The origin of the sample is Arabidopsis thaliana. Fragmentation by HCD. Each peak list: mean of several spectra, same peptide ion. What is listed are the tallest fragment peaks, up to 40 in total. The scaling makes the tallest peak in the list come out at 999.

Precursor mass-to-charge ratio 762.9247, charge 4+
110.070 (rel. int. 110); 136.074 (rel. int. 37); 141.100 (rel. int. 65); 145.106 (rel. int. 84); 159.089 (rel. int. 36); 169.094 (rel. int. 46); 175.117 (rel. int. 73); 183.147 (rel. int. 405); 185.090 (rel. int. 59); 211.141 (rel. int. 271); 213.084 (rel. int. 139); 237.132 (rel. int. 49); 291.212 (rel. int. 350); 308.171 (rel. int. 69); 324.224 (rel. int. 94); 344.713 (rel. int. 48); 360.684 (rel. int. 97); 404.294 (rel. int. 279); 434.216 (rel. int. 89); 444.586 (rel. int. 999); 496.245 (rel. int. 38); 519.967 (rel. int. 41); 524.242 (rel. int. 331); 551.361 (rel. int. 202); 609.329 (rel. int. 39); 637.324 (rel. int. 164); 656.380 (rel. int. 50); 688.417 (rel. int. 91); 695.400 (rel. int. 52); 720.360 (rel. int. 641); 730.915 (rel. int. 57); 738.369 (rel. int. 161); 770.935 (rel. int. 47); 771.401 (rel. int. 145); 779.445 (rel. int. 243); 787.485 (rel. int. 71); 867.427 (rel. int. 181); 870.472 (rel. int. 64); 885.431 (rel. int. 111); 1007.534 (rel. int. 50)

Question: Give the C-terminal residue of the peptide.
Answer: Lysine, i.e. K.

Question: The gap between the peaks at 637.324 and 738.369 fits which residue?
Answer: The spacing comes out at 101.045. That corresponds to threonine (T), residue mass 101.048.

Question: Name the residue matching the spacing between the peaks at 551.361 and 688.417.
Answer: The interval measures 137.056 and matches histidine (H), residue mass 137.059.

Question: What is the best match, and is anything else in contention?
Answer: (itraq4)-YSEITFPILAPDPATNK(itraq4)DVHFLK(itraq4), 0.99

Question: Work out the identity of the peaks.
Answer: {"b5-H2O": 720.360, "internal-PI-CO": 183.147, "y1": 291.212, "b3": 524.242, "y2": 404.294, "internal-PI": 211.141, "y11²⁺": 779.445, "y3": 551.361, "b6-H2O": 867.427, "b4": 637.324, "b5": 738.369, "internal-PATNK(itraq4)D": 771.401, "internal-PD": 213.084, "b6": 885.431, "immonium H": 110.070, "internal-PIL": 324.224, "y4": 688.417, "tag ion": 145.106, "y5": 787.485, "b1": 308.171, "internal-AP-CO": 141.100, "internal-PD-CO": 185.090, "y10²⁺": 730.915, "y9²⁺": 695.400, "internal-PATNK(itraq4)": 656.380, "internal-VH": 237.132, "y4²⁺": 344.713, "y11-NH3²⁺": 770.935, "internal-AP": 169.094, "y11³⁺": 519.967, "a4": 609.329, "a3": 496.245, "immonium Y": 136.074}